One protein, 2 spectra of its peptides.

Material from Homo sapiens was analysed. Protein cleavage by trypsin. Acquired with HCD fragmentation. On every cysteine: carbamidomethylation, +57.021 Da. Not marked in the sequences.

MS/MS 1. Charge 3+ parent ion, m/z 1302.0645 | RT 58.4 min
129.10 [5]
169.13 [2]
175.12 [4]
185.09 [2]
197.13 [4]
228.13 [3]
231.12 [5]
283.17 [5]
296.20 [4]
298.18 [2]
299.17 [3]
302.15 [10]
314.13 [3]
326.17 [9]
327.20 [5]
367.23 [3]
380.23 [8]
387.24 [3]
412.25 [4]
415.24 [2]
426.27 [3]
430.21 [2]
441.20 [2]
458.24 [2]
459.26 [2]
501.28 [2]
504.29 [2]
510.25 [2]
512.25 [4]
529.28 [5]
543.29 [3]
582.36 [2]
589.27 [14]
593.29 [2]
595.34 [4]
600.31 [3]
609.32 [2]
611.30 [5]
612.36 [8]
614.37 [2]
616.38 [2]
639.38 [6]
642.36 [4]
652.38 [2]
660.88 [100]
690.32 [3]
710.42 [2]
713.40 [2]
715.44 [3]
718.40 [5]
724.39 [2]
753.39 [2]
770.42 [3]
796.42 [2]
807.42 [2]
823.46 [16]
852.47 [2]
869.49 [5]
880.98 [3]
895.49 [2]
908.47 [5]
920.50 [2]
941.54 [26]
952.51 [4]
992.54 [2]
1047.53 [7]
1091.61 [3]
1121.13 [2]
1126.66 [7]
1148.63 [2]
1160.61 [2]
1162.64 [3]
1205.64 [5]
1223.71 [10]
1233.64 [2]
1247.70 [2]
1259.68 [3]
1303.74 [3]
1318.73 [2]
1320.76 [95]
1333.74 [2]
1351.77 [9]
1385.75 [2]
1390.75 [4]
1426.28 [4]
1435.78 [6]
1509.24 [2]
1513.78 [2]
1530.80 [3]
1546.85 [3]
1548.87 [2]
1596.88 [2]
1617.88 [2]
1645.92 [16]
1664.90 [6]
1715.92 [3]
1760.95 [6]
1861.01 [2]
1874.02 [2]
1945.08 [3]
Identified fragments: 175.12 y1 +R, 616.38 y5, 715.44 y6 +V, 941.54 y8 +PE, 1126.66 y10 +GK, 1223.71 y11 +P, 612.36 y11(2+), 1320.76 y12 +P, 660.88 y12(2+), 1435.78 y13 +D, 718.40 y13(2+), 1548.87 y14 +I, 1645.92 y15 +P, 823.46 y15(2+), 1760.95 y16 +D, 880.98 y16(2+), 1874.02 y17 +L, 1945.08 y18 +A, 1333.74 y25(2+), 231.12 b2 +VM, 302.15 b3 +A, 415.24 b4 +I, 529.28 b5 +N, 642.36 b6 +L, 713.40 b7 +A, 770.42 b8 +G, 869.49 b9 +V, 1351.77 b14, 1664.90 b17 +PSE, 1861.01 b19 +PV, 1303.74 y12-17, 652.38 y12-17(2+), 512.25 b5-17, 753.39 b8-17, 852.47 b9-17, 387.24 a4, 501.28 a5, 614.37 a6, 169.13 int(PV-28), 185.09 int(PS), 197.13 int(PV), 228.13 int(IN), 283.17 int(GKP), 296.20 int(PVV), 298.18 int(PSL), 299.17 int(AIN), 314.13 int(PSE), 326.17 int(EPV), 327.20 int(VIN), 367.23 int(PVVA), 380.23 int(PPGK), 412.25 int(AINL), 426.27 int(KPSL), 430.21 int(MAIN), 441.20 int(DPID), 510.25 int(PSEPV), 595.34 int(PVVALD), 609.32 int(PSEPVV), 611.30 int(PSLPSE)
First choice: VMAINLAGVGKPSLPSEPVVALDPIDPPGKPEVINITR, high

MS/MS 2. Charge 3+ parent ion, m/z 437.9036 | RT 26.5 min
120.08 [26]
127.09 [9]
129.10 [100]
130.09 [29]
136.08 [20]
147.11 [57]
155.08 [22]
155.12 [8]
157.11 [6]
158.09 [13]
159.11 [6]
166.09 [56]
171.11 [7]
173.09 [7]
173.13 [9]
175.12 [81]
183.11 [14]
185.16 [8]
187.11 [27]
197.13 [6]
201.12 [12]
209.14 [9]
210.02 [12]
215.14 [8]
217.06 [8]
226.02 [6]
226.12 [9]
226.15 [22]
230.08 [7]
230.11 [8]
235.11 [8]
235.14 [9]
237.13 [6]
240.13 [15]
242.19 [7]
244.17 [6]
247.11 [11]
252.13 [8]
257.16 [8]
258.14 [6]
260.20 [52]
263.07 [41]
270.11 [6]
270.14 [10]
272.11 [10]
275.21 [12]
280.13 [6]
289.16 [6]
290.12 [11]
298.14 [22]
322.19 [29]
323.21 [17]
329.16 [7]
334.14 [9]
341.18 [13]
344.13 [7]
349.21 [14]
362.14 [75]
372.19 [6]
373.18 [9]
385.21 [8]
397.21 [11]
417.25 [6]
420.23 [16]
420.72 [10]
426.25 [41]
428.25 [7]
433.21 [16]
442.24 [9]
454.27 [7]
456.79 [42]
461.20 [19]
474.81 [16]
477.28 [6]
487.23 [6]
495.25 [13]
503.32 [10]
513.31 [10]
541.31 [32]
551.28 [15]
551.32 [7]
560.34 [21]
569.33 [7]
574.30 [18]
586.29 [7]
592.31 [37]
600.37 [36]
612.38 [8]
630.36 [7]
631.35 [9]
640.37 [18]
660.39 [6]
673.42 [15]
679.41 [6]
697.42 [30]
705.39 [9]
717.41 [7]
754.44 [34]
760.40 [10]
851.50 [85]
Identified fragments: 147.11 y1 +K, 260.20 y2 +L, 503.32 y4 +KD, 600.37 y5 +P, 697.42 y6 +P, 349.21 y6(2+), 754.44 y7 +G, 851.50 y8 +P, 426.25 y8(2+), 247.11 b2 +VM(ox), 362.14 b3 +D, 461.20 b4 +V, 129.10 y1-18, 130.09 y1-17, 242.19 y2-18, 679.41 y6-18, 417.25 y8-18(2+), 183.11 b2-64, 298.14 b3-64, 344.13 b3-18, 397.21 b4-64, 551.28 b6-64, 574.30 b11-18(2+), 334.14 a3, 433.21 a4, 252.13 int(PGP), 323.21 int(PPK), 341.18 int(PKD), 454.27 int(PKDL), 477.28 int(PGPPK), 551.32 int(PPKDL), 592.31 int(PGPPKD)
First choice: VM(ox)DVPGPPKDLK, high

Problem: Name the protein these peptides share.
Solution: Titin (TTN, Q8WZ42).